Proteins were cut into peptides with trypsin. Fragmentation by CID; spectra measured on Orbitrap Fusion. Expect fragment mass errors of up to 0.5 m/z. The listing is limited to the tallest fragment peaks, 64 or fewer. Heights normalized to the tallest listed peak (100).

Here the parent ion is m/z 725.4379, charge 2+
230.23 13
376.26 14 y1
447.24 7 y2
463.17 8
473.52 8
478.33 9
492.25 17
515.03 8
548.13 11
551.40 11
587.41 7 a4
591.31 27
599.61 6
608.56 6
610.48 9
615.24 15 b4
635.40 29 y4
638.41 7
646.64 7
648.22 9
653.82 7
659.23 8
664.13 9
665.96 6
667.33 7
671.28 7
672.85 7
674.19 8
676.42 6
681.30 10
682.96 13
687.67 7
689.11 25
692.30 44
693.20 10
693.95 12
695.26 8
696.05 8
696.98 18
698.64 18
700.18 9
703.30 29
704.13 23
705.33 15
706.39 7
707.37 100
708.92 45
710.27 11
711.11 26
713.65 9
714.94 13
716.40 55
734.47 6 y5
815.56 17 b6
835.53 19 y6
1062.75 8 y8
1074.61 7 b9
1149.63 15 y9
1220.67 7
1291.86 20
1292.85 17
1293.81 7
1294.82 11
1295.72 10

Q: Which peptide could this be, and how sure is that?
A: (+229.16)-ASGK(+42.01)TVSTAK(+229.16) [99%]

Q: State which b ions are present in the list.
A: b4, b6 and b9.

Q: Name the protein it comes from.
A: PHD finger protein 3 (PHF3, Q92576), residues 161 to 170.

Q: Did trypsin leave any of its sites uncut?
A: Missed sites: 0.